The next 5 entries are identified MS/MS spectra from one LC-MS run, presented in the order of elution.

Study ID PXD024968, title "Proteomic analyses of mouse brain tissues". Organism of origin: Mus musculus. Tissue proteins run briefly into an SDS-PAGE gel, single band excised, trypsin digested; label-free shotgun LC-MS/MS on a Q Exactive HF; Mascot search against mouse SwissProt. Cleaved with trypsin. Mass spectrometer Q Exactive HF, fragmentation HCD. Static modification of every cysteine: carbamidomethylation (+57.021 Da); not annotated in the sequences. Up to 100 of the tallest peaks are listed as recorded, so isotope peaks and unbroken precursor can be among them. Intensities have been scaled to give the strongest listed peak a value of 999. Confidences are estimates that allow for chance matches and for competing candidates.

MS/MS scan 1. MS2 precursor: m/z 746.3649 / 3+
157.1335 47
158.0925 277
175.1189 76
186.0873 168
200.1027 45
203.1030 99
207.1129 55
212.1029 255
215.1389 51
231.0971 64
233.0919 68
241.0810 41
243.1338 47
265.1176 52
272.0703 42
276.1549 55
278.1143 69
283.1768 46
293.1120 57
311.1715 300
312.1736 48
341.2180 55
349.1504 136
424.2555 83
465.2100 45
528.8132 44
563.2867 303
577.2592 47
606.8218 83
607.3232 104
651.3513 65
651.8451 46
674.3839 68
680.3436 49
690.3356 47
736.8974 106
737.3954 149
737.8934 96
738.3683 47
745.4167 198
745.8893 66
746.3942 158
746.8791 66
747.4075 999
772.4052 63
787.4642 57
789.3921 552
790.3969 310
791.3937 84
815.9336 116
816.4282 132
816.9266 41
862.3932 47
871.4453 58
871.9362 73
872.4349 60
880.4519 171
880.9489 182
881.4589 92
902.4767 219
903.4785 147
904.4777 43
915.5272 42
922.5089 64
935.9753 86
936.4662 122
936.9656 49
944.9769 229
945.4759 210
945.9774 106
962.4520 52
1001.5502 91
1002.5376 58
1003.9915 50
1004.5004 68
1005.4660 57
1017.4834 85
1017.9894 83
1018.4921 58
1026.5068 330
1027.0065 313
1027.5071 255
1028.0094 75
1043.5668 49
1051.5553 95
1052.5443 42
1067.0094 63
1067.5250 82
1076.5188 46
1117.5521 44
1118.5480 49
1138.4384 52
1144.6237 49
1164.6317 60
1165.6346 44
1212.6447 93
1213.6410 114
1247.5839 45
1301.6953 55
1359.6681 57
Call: NAYEESLEHLETFKRENK, probability 0.99
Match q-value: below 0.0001 | Order taken from the database: N1-A2, L7-E8, T12-F13, K14-K18
What each peak is: 1026.5068 = y16^2, 1027.0065 = y16^2 13C, 158.0925 = a2, 1027.5071 = y16^2 13C2, 944.9769 = y15^2, 945.4759 = y15^2 13C, 880.9489 = y14^2 13C, 880.4519 = y14^2, 186.0873 = b2, 349.1504 = b3, 816.4282 = y13^2 13C, 936.4662 = y15-NH3^2, 815.9336 = y13^2, 945.9774 = y15^2 13C2, 1051.5553 = y8, 935.9753 = y15-H2O^2, 1017.4834 = y16-H2O^2, 1017.9894 = y16-H2O^2 13C, 1028.0094 = y16^2 13C3, 871.9362 = y14-NH3^2, 674.3839 = y5, 651.3513 = y10^2, 922.5089 = y7, 772.4052 = y12^2, 872.4349 = y14-NH3^2 13C, 1164.6317 = y9, 871.4453 = y14-H2O^2, 1018.4921 = y16-H2O^2 13C2, 1301.6953 = y10, 936.9656 = y15-NH3^2 13C, 1165.6346 = y9 13C, 816.9266 = y13^2 13C2

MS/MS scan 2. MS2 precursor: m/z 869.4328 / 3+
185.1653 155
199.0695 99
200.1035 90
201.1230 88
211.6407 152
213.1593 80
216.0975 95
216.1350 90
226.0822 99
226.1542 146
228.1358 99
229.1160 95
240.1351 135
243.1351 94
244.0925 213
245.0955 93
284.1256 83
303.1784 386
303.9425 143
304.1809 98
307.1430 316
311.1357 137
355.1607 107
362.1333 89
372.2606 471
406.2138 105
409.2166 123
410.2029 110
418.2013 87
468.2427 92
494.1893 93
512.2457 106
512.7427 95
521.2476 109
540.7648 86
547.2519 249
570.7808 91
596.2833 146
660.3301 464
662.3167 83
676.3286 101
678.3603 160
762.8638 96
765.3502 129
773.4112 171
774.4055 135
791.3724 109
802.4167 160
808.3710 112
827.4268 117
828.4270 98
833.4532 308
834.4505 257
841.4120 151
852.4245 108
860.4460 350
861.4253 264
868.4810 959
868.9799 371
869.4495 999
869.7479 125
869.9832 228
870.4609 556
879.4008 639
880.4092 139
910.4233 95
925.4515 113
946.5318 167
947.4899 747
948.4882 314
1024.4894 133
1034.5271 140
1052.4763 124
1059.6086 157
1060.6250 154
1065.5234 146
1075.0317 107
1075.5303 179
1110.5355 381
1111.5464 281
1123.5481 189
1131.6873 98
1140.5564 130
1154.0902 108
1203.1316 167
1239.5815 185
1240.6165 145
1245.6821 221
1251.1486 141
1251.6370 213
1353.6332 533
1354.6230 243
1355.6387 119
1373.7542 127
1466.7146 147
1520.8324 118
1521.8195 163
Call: QAQVKENENVINEYSSILEDQR, probability 0.90
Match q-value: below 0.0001 | From protein: Fibrinogen beta chain (Fgb, Q8K0E8) | Protein positions: 149-170 | Taxon: Mus musculus | Order taken from the database: Q1-A2, Q3-N9, Q21-R22
What each peak is: 947.4899 = y8, 1353.6332 = y11, 660.3301 = y5, 303.1784 = y2, 1110.5355 = y9, 860.4460 = y7, 948.4882 = y8 13C, 1111.5464 = y9 13C, 547.2519 = y4, 1123.5481 = b10-NH3, 1239.5815 = y10, 773.4112 = y6, 1466.7146 = y12, 311.1357 = b3-NH3, 1024.4894 = b9-NH3, 1140.5564 = b10, 409.2166 = b4-H2O, 410.2029 = b4-NH3, 521.2476 = b9^2, 512.2457 = b9-H2O^2, 304.1809 = y2 13C, 512.7427 = b9-H2O^2 13C, 910.4233 = b8-NH3, 494.1893 = int. NEYS, 570.7808 = b10^2, 200.1035 = b2, 418.2013 = y3

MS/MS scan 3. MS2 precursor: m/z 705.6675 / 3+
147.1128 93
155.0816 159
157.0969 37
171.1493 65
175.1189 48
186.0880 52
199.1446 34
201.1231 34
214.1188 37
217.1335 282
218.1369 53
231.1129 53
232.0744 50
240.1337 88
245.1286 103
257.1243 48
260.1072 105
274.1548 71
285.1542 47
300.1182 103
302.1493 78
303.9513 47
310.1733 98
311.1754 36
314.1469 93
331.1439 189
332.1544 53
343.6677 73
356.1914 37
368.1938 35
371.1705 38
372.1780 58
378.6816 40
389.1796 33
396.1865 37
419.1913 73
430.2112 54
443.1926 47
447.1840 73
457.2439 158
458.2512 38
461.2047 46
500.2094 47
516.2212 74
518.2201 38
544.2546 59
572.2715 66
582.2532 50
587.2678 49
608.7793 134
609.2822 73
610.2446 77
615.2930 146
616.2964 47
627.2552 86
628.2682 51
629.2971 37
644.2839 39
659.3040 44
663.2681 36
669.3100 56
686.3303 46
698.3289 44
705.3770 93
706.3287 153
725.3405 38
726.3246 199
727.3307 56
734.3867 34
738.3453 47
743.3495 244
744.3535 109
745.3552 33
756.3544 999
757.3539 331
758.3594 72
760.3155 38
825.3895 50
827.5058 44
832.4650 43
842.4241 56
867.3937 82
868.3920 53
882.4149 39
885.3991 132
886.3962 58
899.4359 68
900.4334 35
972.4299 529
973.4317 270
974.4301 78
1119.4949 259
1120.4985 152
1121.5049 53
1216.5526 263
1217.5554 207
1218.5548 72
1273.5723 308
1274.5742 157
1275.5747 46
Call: VCAVNAAGVGPFSEPSDFYK, probability 0.99
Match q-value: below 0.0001 | From protein: Titin (Ttn, A2ASS6) | Protein positions: 28929-28948 | Taxon: Mus musculus | Order taken from the database: V1-C2
What each peak is: 756.3544 = y6, 972.4299 = y8, 757.3539 = y6 13C, 1273.5723 = y11, 217.1335 = int. PF-CO, 973.4317 = y8 13C, 1216.5526 = y10, 1119.4949 = y9, 743.3495 = b8, 1217.5554 = y10 13C, 726.3246 = b8-NH3, 331.1439 = b3, 155.0816 = int. GP, 457.2439 = y3, 1274.5742 = y11 13C, 1120.4985 = y9 13C, 615.2930 = b6, 608.7793 = y10^2, 885.3991 = y7, 744.3535 = b8 13C, 260.1072 = b2, 300.1182 = int. PSD, 245.1286 = int. PF, 310.1733 = y2, 147.1128 = y1, 314.1469 = int. NAAG, 867.3937 = y7-H2O, 974.4301 = y8 13C2, 302.1493 = int. GPF, 447.1840 = int. PSDF, 609.2822 = y10^2 13C, 1218.5548 = y10 13C2, 758.3594 = y6 13C2, 899.4359 = b10, 572.2715 = y4, 544.2546 = b5, 886.3962 = y7 13C, 727.3307 = b8-NH3 13C, 842.4241 = b9, 430.2112 = b4, 868.3920 = y7-H2O 13C, 1121.5049 = y9 13C2, 218.1369 = int. PF-CO 13C, 186.0880 = int. NA, 825.3895 = b9-NH3, 232.0744 = int. CA, 257.1243 = int. NAA, 738.3453 = y6-H2O, 285.1542 = int. AVN, 616.2964 = b6 13C, 1275.5747 = y11 13C2, 461.2047 = int. PFSE, 686.3303 = b7, 659.3040 = y5, 378.6816 = y6^2, 882.4149 = b10-NH3, 458.2512 = y3 13C, 725.3405 = b8-H2O, 157.0969 = int. GV, 356.1914 = int. AVNA, 214.1188 = int. VN, 311.1754 = y2 13C, 900.4334 = b10 13C, 389.1796 = int. GPFS, 745.3552 = b8 13C2

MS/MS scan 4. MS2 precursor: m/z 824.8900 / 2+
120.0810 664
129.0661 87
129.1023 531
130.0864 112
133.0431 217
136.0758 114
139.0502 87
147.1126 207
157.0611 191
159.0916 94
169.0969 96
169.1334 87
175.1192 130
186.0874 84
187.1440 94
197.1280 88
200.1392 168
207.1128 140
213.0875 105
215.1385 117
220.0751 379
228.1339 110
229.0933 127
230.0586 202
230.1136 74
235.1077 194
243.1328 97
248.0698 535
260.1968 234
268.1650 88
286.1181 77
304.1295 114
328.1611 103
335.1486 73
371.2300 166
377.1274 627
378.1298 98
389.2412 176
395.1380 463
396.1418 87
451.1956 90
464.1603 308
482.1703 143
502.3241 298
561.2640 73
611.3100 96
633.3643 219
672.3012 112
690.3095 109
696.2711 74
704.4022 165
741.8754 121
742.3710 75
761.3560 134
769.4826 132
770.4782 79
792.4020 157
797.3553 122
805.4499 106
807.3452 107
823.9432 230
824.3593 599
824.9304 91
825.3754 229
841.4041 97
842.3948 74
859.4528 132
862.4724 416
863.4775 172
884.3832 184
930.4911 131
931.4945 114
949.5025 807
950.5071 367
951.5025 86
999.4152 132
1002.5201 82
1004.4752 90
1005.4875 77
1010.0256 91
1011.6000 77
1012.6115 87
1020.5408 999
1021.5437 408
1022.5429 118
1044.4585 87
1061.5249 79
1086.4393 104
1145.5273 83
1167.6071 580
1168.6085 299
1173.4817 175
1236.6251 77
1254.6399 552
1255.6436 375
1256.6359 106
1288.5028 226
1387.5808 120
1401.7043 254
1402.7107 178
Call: CSFSFASGTAMLELK, probability 0.99
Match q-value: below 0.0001 | From protein: Titin (Ttn, A2ASS6) | Protein positions: 9280-9294 | Taxon: Mus musculus | Order taken from the database: C1-S2
What each peak is: 1020.5408 = y10, 949.5025 = y9, 120.0810 = immonium F, 377.1274 = b3-H2O, 1167.6071 = y11, 1254.6399 = y12, 248.0698 = b2, 129.1023 = y1-H2O, 395.1380 = b3, 862.4724 = y8, 1021.5437 = y10 13C, 220.0751 = a2, 1255.6436 = y12 13C, 950.5071 = y9 13C, 464.1603 = b4-H2O, 1168.6085 = y11 13C, 502.3241 = y4, 1401.7043 = y13, 260.1968 = y2, 633.3643 = y5, 133.0431 = a1, 147.1126 = y1, 230.0586 = b2-H2O, 235.1077 = int. SF, 1402.7107 = y13 13C, 389.2412 = y3, 863.4775 = y8 13C, 371.2300 = y3-H2O, 704.4022 = y6, 482.1703 = b4, 207.1128 = int. SF-CO, 1022.5429 = y10 13C2, 215.1385 = int. LE-CO, 130.0864 = y1-NH3, 1256.6359 = y12 13C2, 805.4499 = y7, 378.1298 = b3-H2O 13C, 243.1328 = int. LE, 396.1418 = b3 13C, 951.5025 = y9 13C2, 1002.5201 = y10-H2O, 1236.6251 = y12-H2O, 230.1136 = int. GTA

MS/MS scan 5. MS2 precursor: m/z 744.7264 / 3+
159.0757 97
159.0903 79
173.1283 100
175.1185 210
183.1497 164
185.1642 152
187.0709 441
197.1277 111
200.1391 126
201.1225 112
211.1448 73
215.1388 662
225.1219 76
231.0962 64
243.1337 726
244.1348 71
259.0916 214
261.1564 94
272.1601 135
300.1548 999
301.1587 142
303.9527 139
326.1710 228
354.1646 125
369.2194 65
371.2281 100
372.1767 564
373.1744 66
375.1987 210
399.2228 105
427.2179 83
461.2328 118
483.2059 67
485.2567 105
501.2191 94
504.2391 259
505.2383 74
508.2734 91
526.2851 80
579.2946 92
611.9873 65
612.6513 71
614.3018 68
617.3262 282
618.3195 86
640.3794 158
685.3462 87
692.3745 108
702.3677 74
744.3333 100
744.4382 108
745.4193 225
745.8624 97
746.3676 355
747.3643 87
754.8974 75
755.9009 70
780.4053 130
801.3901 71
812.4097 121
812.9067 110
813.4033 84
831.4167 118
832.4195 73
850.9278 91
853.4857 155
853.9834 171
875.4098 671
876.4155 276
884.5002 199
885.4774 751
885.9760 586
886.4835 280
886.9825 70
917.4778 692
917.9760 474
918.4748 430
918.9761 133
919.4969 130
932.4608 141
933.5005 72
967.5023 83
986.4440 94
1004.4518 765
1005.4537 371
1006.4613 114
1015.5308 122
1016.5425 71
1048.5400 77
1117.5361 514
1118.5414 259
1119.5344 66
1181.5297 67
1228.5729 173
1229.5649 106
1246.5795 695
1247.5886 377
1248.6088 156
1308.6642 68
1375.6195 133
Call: GELVPLDTVLDM(ox)LRDAM(ox)LAK, probability 0.90
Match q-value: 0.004 | From protein: Adenylate kinase isoenzyme 1 (Ak1, Q9R0Y5) | Protein positions: 64-83 | Taxon: Mus musculus | Order taken from the database: G1-E2, P5-L6, T8-V9, L10-M12, L13-K20
What each peak is: 300.1548 = b3, 885.4774 = y16-CH4SO^2, 917.4778 = y16^2, 885.9760 = y16-CH4SO^2 13C, 917.9760 = y16^2 13C, 187.0709 = b2, 918.4748 = y16^2 13C2, 746.3676 = y13-NH3^2, 886.4835 = y16-CH4SO^2 13C2, 326.1710 = int. PLD, 301.1587 = b3 13C, 272.1601 = a3, 918.9761 = y16^2 13C3, 780.4053 = y14-CH4SO^2, 200.1391 = y2-H2O, 812.4097 = y14^2, 461.2328 = y4-NH3, 201.1225 = y2-NH3, 812.9067 = y14^2 13C, 399.2228 = b4, 371.2281 = a4, 159.0757 = a2, 813.4033 = y14^2 13C2, 427.2179 = int. PLDT, 526.2851 = int. PLDTV, 754.8974 = y13^2, 933.5005 = y8, 886.9825 = y16-CH4SO^2 13C3, 1308.6642 = y11
Another precursor seems to contribute: IEELEEEIEAER (2+), giving 175.1185 = y1, 243.1337 = b2, 372.1767 = b3, 375.1987 = y3, 485.2567 = b4, 504.2391 = y4, 614.3018 = b5, 617.3262 = y5, 875.4098 = y7, 1004.4518 = y8, 1117.5361 = y9, 1246.5795 = y10, 1375.6195 = y11